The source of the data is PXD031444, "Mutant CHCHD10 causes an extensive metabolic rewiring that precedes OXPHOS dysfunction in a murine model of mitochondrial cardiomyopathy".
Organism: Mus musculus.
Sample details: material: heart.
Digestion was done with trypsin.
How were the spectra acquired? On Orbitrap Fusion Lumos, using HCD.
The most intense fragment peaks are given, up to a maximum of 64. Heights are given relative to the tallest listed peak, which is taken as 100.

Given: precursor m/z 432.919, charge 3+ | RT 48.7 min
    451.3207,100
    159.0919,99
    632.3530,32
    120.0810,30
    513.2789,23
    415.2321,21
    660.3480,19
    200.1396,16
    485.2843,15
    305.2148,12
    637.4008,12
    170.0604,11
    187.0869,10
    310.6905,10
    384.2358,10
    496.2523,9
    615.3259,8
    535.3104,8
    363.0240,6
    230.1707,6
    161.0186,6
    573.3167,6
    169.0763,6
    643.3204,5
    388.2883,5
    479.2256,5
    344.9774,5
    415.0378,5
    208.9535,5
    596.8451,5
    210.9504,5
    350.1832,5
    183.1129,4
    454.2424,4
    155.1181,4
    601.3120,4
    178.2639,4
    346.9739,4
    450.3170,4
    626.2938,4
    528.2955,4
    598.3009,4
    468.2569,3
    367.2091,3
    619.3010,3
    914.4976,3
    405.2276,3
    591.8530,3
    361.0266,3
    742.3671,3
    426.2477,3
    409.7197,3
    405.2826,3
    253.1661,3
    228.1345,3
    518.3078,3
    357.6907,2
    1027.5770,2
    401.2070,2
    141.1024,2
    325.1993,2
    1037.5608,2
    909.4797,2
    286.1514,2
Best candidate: NLREFWK(tmtpro) - 99%
PTMs: a TMTpro tag on K7 | Chemical formula: C55[13C]7H94N14[15N]2O14 | Monoisotopic mass: 1295.7311 Da | Cleavages seen: 6 of 6 | Source protein: Isovaleryl-CoA dehydrogenase, mitochondrial (Ivd, Q9JHI5) | Residues the ladder does not order: none
Explained peaks: y1 at 451.3207 | W immonium at 159.0919 | a5 at 632.3530 | F immonium at 120.0810 | b4 at 513.2789 | b5 at 660.3480 | a2 at 200.1396 | a4 at 485.2843 | cleaved tag at 305.2148 | y2 at 637.4008 | y2-NH3^2 at 310.6905 | b3 at 384.2358 | b4-NH3 at 496.2523 | y5^2 at 535.3104 | b5-NH3 at 643.3204 | b3-NH3 at 367.2091 | int REFW at 619.3010 | y6^2 at 591.8530 | b2 at 228.1345 | int RE at 286.1514